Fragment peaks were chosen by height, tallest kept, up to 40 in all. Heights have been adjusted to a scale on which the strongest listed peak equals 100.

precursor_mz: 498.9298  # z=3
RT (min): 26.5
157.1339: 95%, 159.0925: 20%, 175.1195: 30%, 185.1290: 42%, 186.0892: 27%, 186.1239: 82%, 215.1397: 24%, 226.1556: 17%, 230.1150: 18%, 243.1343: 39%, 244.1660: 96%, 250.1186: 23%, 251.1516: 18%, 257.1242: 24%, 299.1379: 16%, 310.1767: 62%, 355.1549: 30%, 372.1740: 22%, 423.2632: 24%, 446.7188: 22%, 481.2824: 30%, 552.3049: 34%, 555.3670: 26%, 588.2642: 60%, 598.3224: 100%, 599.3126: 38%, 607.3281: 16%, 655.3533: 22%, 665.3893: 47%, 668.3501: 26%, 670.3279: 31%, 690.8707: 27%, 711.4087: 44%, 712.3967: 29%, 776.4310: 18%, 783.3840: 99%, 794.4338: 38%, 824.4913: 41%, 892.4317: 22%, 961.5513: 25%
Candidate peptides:
#1 TKDQDLEIELYK [0.99]
Mods: none
Molecular formula: C66H107N15O24
Calculated monoisotopic mass: 1493.7613 Da
Error: +4.2 ppm
Intensity explained: 18%
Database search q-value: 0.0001
Observed mass: 1493.768 Da
Identified fragments:
310.1767: y2
423.2632: y3
552.3049: y4
588.2642: b5
665.3893: y5
794.4338: y6

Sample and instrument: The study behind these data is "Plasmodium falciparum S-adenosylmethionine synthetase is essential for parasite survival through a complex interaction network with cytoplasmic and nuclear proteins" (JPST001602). The enzyme used for digestion was trypsin. The technique used to fragment the peptides was HCD.